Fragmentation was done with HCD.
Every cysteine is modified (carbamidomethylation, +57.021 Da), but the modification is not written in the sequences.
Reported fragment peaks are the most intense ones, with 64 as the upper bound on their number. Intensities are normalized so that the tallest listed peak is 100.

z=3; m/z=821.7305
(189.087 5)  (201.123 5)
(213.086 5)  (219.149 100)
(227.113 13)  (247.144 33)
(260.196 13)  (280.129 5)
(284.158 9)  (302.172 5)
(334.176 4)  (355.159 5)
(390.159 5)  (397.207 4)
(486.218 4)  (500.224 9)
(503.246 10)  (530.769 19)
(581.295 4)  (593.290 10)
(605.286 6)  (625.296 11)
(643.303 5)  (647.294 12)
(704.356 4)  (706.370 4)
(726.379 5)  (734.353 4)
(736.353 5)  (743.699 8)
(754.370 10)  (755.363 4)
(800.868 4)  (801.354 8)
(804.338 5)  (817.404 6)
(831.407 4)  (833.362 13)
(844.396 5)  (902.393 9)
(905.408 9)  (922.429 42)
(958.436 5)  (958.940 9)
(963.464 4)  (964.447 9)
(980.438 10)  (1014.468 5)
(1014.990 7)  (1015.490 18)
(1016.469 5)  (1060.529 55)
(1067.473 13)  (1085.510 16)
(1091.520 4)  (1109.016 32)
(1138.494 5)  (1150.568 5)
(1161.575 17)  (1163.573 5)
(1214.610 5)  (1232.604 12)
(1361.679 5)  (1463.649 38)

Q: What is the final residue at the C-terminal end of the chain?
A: Histidine, written H.

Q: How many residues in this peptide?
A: The peptide has 22 residues.

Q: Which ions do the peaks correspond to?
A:
| m/z | ion |
|---|---|
| 227.113 | y_2 |
| 500.224 | y_4 |
| 647.294 | y_5 |
| 833.362 | y_7 |
| 980.438 | y_8 |
| 1067.473 | y_9 |
| 1138.494 | y_10 |
| 1463.649 | y_13 |
| 800.868 | y_14^2+ |
| 844.396 | y_15^2+ |
| 958.436 | y_17^2+ |
| 1014.990 | y_18^2+ |
| 1109.016 | y_20^2+ |
| 247.144 | b_2 |
| 334.176 | b_3 |
| 219.149 | a_2 |
| 189.087 | int(ST) |
| 213.086 | int(PD) |
| 284.158 | int(STL-18) |
| 302.172 | int(STL) |
| 397.207 | int(PDIA) |
| 958.940 | y_17^2+ isotope |

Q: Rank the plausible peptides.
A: FVSTLIDSHPDIASFGEFCLAH 99%

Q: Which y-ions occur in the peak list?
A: y2, y4, y5, y7, y8, y9, y10, y13, y14, y15, y17, y18 and y20.

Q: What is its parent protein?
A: Condensin-2 complex subunit D3 (NCAPD3, P42695), residues 1021 to 1042.

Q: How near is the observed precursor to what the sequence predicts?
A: The error is +4.9 ppm, given a calculated m/z of 821.7265.